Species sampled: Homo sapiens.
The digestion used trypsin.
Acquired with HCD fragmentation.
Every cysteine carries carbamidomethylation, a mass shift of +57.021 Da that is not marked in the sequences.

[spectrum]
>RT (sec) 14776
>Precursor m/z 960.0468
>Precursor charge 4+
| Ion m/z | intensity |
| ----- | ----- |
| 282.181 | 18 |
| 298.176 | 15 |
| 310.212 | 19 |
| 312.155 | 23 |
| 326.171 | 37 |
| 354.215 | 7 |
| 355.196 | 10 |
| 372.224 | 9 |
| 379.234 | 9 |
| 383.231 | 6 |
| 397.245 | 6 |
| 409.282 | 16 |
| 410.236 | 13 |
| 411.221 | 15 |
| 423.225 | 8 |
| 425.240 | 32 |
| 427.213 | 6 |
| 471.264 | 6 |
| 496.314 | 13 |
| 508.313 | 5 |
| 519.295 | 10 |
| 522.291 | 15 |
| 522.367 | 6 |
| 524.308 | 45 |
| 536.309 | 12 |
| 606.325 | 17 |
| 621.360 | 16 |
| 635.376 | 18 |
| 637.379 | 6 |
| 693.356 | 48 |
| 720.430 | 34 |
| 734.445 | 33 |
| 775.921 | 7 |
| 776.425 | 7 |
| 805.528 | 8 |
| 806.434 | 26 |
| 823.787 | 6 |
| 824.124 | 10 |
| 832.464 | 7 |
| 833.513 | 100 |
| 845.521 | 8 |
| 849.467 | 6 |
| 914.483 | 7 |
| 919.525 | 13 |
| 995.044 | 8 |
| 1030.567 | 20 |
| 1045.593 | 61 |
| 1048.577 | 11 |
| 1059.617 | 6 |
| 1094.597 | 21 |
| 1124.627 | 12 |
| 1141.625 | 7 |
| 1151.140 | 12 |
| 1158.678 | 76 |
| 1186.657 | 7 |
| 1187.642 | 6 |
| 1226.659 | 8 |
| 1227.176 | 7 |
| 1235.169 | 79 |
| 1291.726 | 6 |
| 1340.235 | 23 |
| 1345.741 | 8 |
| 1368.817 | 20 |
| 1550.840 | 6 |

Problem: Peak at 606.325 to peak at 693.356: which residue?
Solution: A residue mass of 87.032, that of serine (S), matches the observed gap of 87.031.

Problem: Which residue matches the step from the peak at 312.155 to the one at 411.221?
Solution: Observed difference: 99.066. Matching residue: valine (V). Residue mass: 99.068.

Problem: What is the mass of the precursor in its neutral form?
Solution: Multiplying (m/z − 1.00728) by 4 gives a neutral mass of 3836.158 Da.

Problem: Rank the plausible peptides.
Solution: VPDVLPVLPDLPLPAIQANYRPLPSLELISSFQPK
Reliability: secure

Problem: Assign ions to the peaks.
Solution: {"y3 +QPK": 372.22, "y4 +F": 519.30, "y5 +S": 606.33, "y6 +S": 693.36, "y7 +I": 806.43, "y8 +L": 919.53, "y9 +E": 1048.58, "y12 +PSL": 1345.74, "y17^2": 995.04, "y18^2 +A": 1030.57, "y19^2 +Q": 1094.60, "y20^2 +I": 1151.14, "y21^2 +A": 1186.66, "y22^2 +P": 1235.17, "y22^3": 823.79, "y23^2 +L": 1291.73, "y24^2 +P": 1340.24, "b3 +VPD": 312.16, "b4 +V": 411.22, "b5 +L": 524.31, "b6 +P": 621.36, "b7 +V": 720.43, "b8 +L": 833.51, "b10 +PD": 1045.59, "b11 +L": 1158.68, "b13 +PL": 1368.82, "y3-H2O": 354.22, "y3-NH3": 355.20, "y22-NH3^2": 1226.66, "y28-NH3^2": 1550.84, "a4": 383.23, "a5": 496.31, "int. LPA": 282.18, "int. LPS": 298.18, "int. VLP": 310.21, "int. LPD": 326.17, "int. PLPA": 379.23, "int. VLPV": 409.28, "int. PDLP": 423.23, "int. PDVL": 425.24, "int. PLPSL": 508.31, "int. PDVLP": 522.29, "int. PDLPL": 536.31, "int. PVLPDL": 635.38, "y22^3 M+1": 824.12}

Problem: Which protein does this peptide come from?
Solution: Elongin-A (ELOA, Q14241), residues 476 to 510.